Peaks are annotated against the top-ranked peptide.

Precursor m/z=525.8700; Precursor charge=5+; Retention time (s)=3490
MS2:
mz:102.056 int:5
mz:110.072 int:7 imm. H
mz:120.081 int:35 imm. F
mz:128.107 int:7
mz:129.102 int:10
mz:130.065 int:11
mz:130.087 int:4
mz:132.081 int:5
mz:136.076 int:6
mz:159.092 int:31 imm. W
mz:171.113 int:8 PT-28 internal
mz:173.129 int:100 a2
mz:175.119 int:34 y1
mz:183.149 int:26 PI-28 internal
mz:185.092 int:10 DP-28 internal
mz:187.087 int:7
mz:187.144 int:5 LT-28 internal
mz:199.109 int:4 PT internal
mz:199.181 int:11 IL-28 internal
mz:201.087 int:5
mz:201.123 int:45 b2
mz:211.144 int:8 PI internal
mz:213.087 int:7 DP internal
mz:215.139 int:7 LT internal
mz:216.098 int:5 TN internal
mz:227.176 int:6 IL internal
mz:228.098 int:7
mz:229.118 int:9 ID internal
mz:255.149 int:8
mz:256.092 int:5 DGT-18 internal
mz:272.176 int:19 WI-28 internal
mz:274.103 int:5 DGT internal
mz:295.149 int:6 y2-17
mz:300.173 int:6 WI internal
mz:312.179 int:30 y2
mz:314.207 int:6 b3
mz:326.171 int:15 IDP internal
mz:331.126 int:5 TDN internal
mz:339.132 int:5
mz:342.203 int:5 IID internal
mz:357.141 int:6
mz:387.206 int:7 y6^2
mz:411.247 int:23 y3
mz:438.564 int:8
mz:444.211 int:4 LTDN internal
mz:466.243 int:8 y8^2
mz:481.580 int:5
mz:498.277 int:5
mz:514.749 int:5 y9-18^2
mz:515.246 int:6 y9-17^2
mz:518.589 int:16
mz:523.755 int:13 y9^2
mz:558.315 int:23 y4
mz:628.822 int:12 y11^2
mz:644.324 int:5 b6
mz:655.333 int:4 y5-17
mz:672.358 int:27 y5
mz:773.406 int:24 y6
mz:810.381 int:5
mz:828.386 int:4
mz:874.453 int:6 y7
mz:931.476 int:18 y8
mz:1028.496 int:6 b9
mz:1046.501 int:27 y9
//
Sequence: SILTDNPTWIIDPIDGTTNFVHR
P(correct): 99%
Modified residues: none
Matched intensity: 84%
Cleavages seen: 14 of 22
Neutral mass: 2624.314 Da
Order taken from the database: S1-I2, T4-N6, P7-W9, I10-D12, P13-I14

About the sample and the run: The sample originates from Homo sapiens. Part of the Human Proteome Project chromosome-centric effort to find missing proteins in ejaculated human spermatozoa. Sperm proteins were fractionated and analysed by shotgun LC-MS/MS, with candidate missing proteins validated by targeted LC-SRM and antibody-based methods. Proteins were cut into peptides with trypsin. Fragmentation method: HCD.